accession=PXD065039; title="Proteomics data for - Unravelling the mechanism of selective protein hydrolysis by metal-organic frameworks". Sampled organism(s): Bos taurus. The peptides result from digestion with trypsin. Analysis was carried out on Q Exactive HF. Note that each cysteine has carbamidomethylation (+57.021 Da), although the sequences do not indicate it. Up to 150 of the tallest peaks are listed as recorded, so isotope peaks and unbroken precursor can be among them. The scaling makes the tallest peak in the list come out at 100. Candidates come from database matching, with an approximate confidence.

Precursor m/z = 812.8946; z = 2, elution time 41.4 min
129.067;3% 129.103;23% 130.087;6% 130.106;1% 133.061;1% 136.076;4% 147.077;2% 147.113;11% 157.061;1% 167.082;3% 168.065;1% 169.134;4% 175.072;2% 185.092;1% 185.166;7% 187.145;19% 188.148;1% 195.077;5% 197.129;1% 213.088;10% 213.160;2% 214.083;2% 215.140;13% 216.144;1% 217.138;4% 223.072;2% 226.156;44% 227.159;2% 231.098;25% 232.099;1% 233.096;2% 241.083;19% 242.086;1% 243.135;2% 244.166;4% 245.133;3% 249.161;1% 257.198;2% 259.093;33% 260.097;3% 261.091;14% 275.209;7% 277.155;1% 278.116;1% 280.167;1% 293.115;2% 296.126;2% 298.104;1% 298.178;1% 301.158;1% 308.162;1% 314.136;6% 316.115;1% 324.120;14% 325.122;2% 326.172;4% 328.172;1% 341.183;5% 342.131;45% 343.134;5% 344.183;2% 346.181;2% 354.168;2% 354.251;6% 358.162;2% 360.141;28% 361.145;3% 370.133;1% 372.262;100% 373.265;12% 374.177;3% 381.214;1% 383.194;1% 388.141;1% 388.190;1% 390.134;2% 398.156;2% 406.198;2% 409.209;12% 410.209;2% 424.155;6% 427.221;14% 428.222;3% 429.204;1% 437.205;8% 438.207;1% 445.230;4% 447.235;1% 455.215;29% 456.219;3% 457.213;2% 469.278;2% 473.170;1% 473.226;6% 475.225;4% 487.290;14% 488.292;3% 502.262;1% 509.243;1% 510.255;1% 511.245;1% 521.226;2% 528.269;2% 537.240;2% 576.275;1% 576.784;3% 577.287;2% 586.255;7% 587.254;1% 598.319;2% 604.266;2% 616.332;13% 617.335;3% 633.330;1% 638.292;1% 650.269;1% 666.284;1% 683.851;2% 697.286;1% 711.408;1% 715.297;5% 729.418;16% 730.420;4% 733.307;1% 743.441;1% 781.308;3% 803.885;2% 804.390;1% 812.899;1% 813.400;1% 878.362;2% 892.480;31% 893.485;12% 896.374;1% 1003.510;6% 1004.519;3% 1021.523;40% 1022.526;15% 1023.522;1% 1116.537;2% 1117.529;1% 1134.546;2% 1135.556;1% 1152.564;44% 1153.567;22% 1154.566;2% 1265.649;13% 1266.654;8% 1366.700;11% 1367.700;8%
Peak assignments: 129.10 -> y1-H2O, 130.09 -> y1-NH3, 130.11 -> y1-H2O isotope, 136.08 -> imm Y, 147.11 -> y1, 185.09 -> int(N(deam)P-CO), 187.15 -> int(TL-CO), 188.15 -> int(TL-CO) isotope, 197.13 -> int(TL-H2O), 213.09 -> int(N(deam)P), 215.14 -> int(TL), 216.14 -> int(TL) isotope, 217.14 -> int(LM-CO), 226.16 -> int(PK), 227.16 -> int(PK) isotope, 231.10 -> a2, 232.10 -> a2 isotope, 233.10 -> int(ME-CO), 241.08 -> b2-H2O, 242.09 -> b2-H2O isotope, 243.14 -> int(LE), 245.13 -> int(LM), 249.16 -> int(YL-CO), 257.20 -> y2-H2O, 259.09 -> b2, 260.10 -> b2 isotope, 261.09 -> int(ME), 275.21 -> y2, 277.16 -> int(YL), 293.12 -> int(EY), 326.17 -> int(ETL-H2O), 328.17 -> int(TLM-H2O), 341.18 -> int(N(deam)PK), 342.13 -> b3-H2O, 343.13 -> b3-H2O isotope, 344.18 -> int(ETL), 346.18 -> int(TLM), 354.25 -> y3-H2O, 358.16 -> int(LEN(deam)), 360.14 -> b3, 361.15 -> b3 isotope, 372.26 -> y3, 373.27 -> y3 isotope, 374.18 -> int(LME), 388.19 -> int(EYL-H2O), 406.20 -> int(EYL), 424.16 -> int(MEY), 445.23 -> a4, 455.22 -> b4-H2O, 456.22 -> b4-H2O isotope, 469.28 -> y4-H2O, 473.23 -> b4, 475.23 -> int(ETLM), 487.29 -> y4, 488.29 -> y4 isotope, 502.26 -> y8-H2O^2+, 521.23 -> int(YLEN(deam)), 537.24 -> int(LMEY), 576.28 -> a5, 576.78 -> y9^2+, 577.29 -> y9^2+ isotope, 586.26 -> b5-H2O, 587.25 -> b5-H2O isotope, 598.32 -> y5-H2O, 604.27 -> b5, 616.33 -> y5, 617.34 -> y5 isotope, 633.33 -> y10^2+, 683.85 -> y11^2+, 711.41 -> y6-H2O, 715.30 -> b6-H2O, 729.42 -> y6, 730.42 -> y6 isotope, 733.31 -> b6, 803.89 -> precursor-H2O^2+, 804.39 -> precursor-H2O^2+ isotope, 812.90 -> precursor^2+, 813.40 -> precursor^2+ isotope, 878.36 -> b7-H2O, 892.48 -> y7, 893.49 -> y7 isotope, 896.37 -> b7, 1003.51 -> y8-H2O, 1004.52 -> y8-H2O isotope, 1021.52 -> y8, 1022.53 -> y8 isotope, 1023.52 -> y8 2nd isotope, 1134.55 -> y9-H2O, 1135.56 -> y9-H2O isotope, 1152.56 -> y9, 1153.57 -> y9 isotope, 1154.57 -> y9 2nd isotope, 1265.65 -> y10, 1266.65 -> y10 isotope, 1366.70 -> y11, 1367.70 -> y11 isotope
ID: EETLMEYLEN(deam)PKK (99%)
Chemical formula: C71H113N15O26S
Monoisotopic mass: 1623.7702 Da
Backbone bonds with an ion: 11 of 12
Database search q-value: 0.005
Measured neutral mass: 1623.775 Da